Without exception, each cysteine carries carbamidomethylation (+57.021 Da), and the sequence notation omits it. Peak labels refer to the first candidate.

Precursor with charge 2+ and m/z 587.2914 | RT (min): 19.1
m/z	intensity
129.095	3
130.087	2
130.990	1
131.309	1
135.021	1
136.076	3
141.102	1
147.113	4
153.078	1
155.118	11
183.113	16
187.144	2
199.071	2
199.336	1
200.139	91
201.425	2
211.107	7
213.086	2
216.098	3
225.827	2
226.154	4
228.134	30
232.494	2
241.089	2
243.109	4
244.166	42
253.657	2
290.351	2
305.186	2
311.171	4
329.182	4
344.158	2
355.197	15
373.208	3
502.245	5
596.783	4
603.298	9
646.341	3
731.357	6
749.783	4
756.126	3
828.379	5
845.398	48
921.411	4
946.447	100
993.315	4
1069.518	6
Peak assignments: 130.087 = y1-NH3; 147.113 = y1; 200.139 = a2; 211.107 = b2-NH3; 216.098 = TN internal; 226.154 = y2-H2O; 228.134 = b2; 243.109 = NQ internal; 244.166 = y2; 311.171 = b3-H2O; 329.182 = b3; 344.158 = TNQ internal; 355.197 = y3-H2O; 373.208 = y3; 502.245 = y4; 603.298 = y5; 731.357 = y6; 828.379 = y7-NH3; 845.398 = y7; 946.447 = y8
Suggested sequence: NLTNQTEEPK (confidence 99%)
Modified residues: none
Chemical formula: C48H80N14O20
Theoretical neutral mass: 1172.5673 Da
Precursor error: +0.8 ppm
Bonds covered: 8 of 9
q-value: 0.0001
Observed mass: 1172.568 Da
Residues the ladder does not order: N1-L2

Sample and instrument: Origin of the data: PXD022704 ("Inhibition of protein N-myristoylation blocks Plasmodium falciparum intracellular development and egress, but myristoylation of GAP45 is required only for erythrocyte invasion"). Origin (species): Plasmodium falciparum 3D7. Conditions of this sample: strain: 3D7; material: schizont-stage parasites (saponin-lysed infected erythrocytes); treatment: vehicle (DMSO); time: 11 hours labelling, 34 to 45 hours post-invasion; medium: RPMI 1640 with Albumax II; extract: YnMyr-labelled proteins, neutravidin enriched. Protease: trypsin. Acquisition was done on Q Exactive.